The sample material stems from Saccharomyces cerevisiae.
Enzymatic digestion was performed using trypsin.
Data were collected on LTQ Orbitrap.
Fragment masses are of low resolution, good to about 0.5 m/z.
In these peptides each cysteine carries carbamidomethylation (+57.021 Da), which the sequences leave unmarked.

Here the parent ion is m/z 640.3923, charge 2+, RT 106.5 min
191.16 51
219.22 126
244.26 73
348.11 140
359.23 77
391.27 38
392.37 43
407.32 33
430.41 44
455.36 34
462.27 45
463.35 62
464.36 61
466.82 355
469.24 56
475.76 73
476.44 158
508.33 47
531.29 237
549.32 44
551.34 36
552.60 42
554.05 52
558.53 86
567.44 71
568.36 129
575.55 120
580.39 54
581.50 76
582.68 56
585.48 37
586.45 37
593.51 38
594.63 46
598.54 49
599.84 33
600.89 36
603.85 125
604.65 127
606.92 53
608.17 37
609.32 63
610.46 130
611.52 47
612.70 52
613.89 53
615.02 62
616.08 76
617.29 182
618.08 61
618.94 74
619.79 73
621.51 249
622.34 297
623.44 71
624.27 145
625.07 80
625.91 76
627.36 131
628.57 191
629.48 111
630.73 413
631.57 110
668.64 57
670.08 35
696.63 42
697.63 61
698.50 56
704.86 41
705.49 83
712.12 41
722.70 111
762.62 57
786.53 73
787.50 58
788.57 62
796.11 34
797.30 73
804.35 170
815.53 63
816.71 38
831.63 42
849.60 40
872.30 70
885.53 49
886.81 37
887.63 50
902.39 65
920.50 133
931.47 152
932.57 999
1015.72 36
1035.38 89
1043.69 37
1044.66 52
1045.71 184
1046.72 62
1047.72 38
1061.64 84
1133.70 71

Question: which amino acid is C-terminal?
It is lysine (K).

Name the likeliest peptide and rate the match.
AFEPIFVPLIK(+6.02) (almost certain, 99%)

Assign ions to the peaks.
191.16: a2, 219.22: b2, 348.11: b3, 466.82: y8²⁺, 476.44: y4, 531.29: y9²⁺, 558.53: b5 or y5-NH3, 575.55: y5, 705.49: b6, 722.70: y6, 786.53: b7-H2O, 804.35: b7, 932.57: y8, 1043.69: y9-H2O, 1061.64: y9

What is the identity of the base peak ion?
At m/z 932.57 the ion is y8, which denotes the last 8 residues (PIFVPLIK), charge 1+.